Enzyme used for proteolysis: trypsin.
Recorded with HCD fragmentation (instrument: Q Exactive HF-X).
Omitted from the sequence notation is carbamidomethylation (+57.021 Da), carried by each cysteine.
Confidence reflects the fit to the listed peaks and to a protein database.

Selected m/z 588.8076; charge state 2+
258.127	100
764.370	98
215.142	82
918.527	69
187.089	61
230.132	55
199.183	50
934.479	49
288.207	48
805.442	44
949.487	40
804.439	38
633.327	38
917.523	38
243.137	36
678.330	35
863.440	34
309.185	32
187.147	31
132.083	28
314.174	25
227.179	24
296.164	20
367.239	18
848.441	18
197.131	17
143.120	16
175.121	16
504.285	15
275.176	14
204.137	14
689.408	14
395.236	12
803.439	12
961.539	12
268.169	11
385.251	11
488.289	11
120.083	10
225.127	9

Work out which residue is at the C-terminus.
The residue is arginine (R).

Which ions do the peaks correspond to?
y1 = 175.121; y2 = 288.207; y4 = 504.285; y5 = 633.327; y6 = 764.370; y7 = 863.440; y8 = 934.479; b2 = 243.137; b3 = 314.174; b2-H2O = 225.127; b3-H2O = 296.164; b4-H2O = 395.236; a2 = 215.142

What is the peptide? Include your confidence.
ELAVMETDLR - 99%

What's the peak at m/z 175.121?
The ion at m/z 175.121 is y1, corresponding to the last residue (R), charge 1+.

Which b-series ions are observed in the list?
b2 and b3.

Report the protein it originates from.
Toxic anion resistance protein (CKN69_12055, A0A2R8A1V5, Carnobacterium divergens), residues 384 to 393; number of other genes with the same peptide: 1.